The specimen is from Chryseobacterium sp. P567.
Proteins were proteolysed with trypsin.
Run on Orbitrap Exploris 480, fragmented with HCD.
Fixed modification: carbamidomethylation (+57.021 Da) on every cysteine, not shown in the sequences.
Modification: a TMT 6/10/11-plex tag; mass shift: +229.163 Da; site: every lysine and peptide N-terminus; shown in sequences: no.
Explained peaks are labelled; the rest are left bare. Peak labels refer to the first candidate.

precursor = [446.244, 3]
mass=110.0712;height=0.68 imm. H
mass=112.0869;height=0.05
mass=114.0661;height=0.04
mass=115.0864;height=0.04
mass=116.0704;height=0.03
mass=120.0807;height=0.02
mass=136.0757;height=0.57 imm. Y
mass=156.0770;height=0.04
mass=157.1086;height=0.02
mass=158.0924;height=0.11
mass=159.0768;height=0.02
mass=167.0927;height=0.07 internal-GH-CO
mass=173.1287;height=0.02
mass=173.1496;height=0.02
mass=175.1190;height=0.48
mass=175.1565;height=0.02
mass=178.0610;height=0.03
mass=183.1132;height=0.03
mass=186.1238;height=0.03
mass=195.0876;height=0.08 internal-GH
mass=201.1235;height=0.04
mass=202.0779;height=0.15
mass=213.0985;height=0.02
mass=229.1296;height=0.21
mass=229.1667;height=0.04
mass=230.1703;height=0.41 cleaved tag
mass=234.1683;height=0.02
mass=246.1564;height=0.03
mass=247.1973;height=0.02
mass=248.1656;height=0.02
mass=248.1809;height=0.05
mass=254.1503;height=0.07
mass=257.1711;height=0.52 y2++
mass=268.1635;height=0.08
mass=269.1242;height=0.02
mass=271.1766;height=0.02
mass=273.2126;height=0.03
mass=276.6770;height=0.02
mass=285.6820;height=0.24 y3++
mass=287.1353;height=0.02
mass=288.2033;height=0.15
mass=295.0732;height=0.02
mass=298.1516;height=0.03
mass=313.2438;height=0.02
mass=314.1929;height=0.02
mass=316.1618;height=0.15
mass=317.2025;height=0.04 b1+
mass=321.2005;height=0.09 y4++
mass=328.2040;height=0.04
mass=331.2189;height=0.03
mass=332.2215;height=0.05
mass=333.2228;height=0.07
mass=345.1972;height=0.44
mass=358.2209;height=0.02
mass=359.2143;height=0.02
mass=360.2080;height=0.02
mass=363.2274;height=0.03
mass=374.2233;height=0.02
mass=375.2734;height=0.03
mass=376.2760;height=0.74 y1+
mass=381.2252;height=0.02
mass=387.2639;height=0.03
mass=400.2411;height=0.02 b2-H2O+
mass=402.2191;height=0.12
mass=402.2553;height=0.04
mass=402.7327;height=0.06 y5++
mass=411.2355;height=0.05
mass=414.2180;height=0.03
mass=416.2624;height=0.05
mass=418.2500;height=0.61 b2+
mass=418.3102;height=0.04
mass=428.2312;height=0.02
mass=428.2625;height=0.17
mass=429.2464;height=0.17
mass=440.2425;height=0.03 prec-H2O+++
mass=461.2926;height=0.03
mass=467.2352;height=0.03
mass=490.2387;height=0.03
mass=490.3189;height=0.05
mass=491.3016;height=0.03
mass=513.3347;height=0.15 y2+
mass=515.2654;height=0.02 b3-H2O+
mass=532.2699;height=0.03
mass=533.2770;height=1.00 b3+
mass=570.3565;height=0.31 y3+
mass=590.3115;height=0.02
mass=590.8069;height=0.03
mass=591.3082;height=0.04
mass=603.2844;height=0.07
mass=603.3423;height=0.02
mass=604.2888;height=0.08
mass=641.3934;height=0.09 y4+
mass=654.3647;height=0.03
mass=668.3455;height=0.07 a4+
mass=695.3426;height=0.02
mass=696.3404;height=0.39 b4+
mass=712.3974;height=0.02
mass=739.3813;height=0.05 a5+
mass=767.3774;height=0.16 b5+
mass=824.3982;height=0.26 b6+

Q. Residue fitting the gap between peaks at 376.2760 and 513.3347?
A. Subtraction gives 137.0587, which matches the residue mass of histidine (H) (137.0589).

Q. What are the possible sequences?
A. STDYAGHK - high

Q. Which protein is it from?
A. Alkaline phosphatase family protein (EG352_09845, A0A5R9PKB0, Chryseobacterium indologenes), residues 305 to 312; it is shared, with other genes numbering 5.

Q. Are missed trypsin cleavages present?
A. There are none.